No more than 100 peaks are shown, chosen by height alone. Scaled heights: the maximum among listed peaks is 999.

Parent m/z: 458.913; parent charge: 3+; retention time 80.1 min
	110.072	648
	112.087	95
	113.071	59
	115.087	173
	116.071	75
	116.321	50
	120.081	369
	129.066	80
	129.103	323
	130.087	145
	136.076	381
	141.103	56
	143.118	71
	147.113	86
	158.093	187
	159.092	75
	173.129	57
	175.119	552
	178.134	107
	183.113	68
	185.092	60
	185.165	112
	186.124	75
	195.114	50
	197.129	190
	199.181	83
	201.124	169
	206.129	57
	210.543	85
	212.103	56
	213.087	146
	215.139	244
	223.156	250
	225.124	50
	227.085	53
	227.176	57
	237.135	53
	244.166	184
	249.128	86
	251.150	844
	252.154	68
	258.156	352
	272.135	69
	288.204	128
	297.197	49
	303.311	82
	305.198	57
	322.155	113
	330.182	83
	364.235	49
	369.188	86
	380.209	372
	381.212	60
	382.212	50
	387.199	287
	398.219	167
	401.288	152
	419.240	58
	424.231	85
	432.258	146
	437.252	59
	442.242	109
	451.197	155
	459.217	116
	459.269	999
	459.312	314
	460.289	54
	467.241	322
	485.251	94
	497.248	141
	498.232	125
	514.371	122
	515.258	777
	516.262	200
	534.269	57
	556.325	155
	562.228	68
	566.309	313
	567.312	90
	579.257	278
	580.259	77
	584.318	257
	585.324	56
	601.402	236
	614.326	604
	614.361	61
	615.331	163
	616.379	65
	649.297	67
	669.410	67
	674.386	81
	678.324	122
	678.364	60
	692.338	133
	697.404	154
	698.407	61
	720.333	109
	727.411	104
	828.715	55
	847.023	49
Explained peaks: 175.12: y1+ +R | 322.16: y2+ +M(ox) | 451.20: y3+ +E | 579.26: y4+ +Q | 678.32: y5+ +V | 251.15: b2+ +HL | 398.22: b3+ +F | 485.25: b4+ +S | 584.32: b5+ +V | 697.40: b6+ +L | 158.09: y1-NH3+ | 258.16: y2-CH4SO+ | 515.26: y4-CH4SO+ | 562.23: y4-NH3+ | 614.33: y5-CH4SO+ | 727.41: y6-CH4SO+ | 387.20: y6-H2O++ | 380.21: b3-H2O+ | 467.24: b4-H2O+ | 566.31: b5-H2O+ | 223.16: a2+ | 556.33: a5+ | 669.41: a6+ | 110.07: Imm-H | 112.09: Imm-R-NH3 | 120.08: Imm-F | 252.15: b2+ isotope | 381.21: b3-H2O+ isotope | 516.26: y4-CH4SO+ isotope | 567.31: b5-H2O+ isotope | 580.26: y4+ isotope | 585.32: b5+ isotope | 615.33: y5-CH4SO+ isotope | 698.41: b6+ isotope
Candidates:
1. HLFSVLVQEM(ox)R [99%]
Backbone bonds with an ion: 9 of 10
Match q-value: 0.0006
Protein's organism: Mus musculus
Neutral mass: 1373.717 Da
Stretches of unproven order: H1-L2

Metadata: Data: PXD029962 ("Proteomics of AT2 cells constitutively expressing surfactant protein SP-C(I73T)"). Source species: Mus musculus. Experimental condition: strain: C57BL/6J; material: isolated lung alveolar type 2 cells; genotype: wild type (WT/CreERT). The peptides come from proteins digested with trypsin. Recorded with HCD fragmentation (instrument: Q Exactive HF).